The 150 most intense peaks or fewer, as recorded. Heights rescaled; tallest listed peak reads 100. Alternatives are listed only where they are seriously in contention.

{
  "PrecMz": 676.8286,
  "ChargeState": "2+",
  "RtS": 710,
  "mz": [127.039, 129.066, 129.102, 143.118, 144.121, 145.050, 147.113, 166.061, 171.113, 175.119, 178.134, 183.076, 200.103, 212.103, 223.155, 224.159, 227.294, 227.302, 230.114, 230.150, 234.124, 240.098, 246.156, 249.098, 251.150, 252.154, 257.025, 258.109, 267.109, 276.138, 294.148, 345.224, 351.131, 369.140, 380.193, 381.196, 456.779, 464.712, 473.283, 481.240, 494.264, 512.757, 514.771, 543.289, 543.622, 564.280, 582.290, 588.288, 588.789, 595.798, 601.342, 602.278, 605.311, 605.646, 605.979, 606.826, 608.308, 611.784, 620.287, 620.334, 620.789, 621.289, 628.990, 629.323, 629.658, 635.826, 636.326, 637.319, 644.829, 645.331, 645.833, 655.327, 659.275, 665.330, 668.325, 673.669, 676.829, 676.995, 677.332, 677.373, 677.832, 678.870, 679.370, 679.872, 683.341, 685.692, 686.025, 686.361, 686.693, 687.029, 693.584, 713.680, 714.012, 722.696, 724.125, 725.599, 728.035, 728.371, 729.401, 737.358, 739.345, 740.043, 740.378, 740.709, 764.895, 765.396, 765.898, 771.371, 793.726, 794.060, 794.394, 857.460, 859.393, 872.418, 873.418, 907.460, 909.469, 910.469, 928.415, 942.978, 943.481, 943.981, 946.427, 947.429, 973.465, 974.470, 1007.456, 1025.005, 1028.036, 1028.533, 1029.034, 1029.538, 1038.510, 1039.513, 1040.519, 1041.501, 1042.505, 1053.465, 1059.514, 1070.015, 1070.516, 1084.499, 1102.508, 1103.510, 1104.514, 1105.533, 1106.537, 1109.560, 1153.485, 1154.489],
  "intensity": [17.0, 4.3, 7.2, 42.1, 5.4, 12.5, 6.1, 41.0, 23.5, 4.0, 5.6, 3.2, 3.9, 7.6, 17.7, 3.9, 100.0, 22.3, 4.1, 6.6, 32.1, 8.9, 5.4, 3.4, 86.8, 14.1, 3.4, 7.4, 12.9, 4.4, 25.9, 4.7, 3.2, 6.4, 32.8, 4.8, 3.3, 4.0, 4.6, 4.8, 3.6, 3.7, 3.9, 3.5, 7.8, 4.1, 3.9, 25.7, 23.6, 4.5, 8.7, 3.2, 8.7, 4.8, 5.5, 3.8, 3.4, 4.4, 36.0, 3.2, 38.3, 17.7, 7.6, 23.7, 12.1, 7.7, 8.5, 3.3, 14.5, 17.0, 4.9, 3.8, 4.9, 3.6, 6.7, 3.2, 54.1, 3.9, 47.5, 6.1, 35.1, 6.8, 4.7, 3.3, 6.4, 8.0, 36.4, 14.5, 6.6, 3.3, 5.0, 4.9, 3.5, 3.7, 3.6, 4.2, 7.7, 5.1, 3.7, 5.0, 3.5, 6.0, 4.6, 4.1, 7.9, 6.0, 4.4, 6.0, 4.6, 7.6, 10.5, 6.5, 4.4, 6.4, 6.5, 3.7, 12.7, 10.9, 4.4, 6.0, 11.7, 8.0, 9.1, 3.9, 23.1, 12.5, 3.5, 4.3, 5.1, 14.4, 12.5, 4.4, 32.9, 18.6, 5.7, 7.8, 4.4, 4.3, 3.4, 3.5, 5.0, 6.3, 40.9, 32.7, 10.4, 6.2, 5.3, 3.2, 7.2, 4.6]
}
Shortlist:
1) IHETTYNSIM(ox)K	99%
PTMs: oxidation on M10; Calculated monoisotopic mass: 1351.6442 Da; Precursor mass error: -1.1 ppm; Intensity explained: 48%; Bonds covered: 10 of 10; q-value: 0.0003; Precursor neutral mass: 1351.643 Da; Specificity: one end was not made by the enzyme
Labelled peaks:
y1 147.113
y2 294.148
y4 494.264
y5 608.308
y6 771.371
y7 872.418
y8 973.465
y9 1102.508
y10++ 620.287
b2 251.150
b3 380.193
b4 481.240
b5 582.290
b7 859.393
b8 946.427
b9 1059.514
y1-H2O 129.102
y2-CH4SO 230.150
y2-H2O 276.138
y8-CH4SO 909.469
y9-CH4SO 1038.510
y9-H2O 1084.499
y10-CH4SO++ 588.288
b5-H2O 564.280
b8-H2O 928.415
b8-H2O++ 464.712
b9-H2O 1041.501
a2 223.155
precursor-CH4SO++ 644.829
precursor++ 676.829
a2 M+1 224.159
b2 M+1 252.154
b3 M+1 381.196
y10-CH4SO++ M+1 588.789
y10++ M+1 620.789
y10++ M+2 621.289
precursor-CH4SO++ M+1 645.331
precursor-CH4SO++ M+2 645.833
precursor++ M+1 677.332
precursor++ M+2 677.832
y7 M+1 873.418
y8-CH4SO M+1 910.469
b8 M+1 947.429
y8 M+1 974.470
y9-CH4SO M+1 1039.513
y9-CH4SO M+2 1040.519
b9-H2O M+1 1042.505
y9 M+1 1103.510
y9 M+2 1104.514

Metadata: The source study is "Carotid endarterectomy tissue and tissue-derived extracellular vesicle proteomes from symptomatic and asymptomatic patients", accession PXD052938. Source species: Homo sapiens. Protease used: trypsin. The instrument in this experiment was Orbitrap Exploris 480; ions were fragmented by HCD.